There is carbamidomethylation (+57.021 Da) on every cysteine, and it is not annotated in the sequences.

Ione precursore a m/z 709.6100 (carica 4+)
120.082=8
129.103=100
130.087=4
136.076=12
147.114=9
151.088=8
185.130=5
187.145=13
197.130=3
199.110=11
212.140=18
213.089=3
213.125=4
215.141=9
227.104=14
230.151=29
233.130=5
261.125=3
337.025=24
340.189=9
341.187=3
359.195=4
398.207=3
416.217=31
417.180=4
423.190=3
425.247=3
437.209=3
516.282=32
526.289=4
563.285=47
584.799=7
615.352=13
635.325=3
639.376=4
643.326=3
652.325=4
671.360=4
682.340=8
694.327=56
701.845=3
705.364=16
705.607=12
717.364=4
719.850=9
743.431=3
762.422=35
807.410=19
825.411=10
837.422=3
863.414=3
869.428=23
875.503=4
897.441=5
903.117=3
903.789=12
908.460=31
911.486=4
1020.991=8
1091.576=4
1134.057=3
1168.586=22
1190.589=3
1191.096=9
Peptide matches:
#1 KTPELNLDQFHDKTPYTIMFGPDK (0.99)
Precursor error: +5.6 ppm | Intensity explained: 73% | Bond coverage: 16 of 23 | Source protein: Calnexin (CANX, P27824) | Residues: 170-193 | Species: Homo sapiens | Neutral mass: 2834.411 Da
Peak assignments:
147.114 → y1
359.195 → y3
416.217 → y4
563.285 → y5
694.327 → y6
807.410 → y7
908.460 → y8
1168.586 → y10
584.799 → y10++
635.325 → y11++
825.411 → y14++
1134.057 → y19++
1190.589 → y20++
869.428 → y22+++
652.325 → y22++++
903.117 → y23+++
230.151 → b2
911.486 → b8
719.850 → b12++
643.326 → b16+++
129.103 → y1-H2O
130.087 → y1-NH3
341.187 → y3-H2O
398.207 → y4-H2O
212.140 → b2-H2O
213.125 → b2-NH3
705.364 → precursor-NH3++++
187.145 → int(TI-CO)
197.130 → int(TI-H2O)
199.110 → int(TP)
213.089 → int(PD)
215.141 → int(TI)
227.104 → int(PE)
233.130 → int(PY-CO)
261.125 → int(PY)
340.189 → int(PEL)
417.180 → int(FGPD)
682.340 → int(PELNLD)
120.082 → immonium F
136.076 → immonium Y

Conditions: In terms of species, the sample is from Homo sapiens. The fragments were produced by HCD.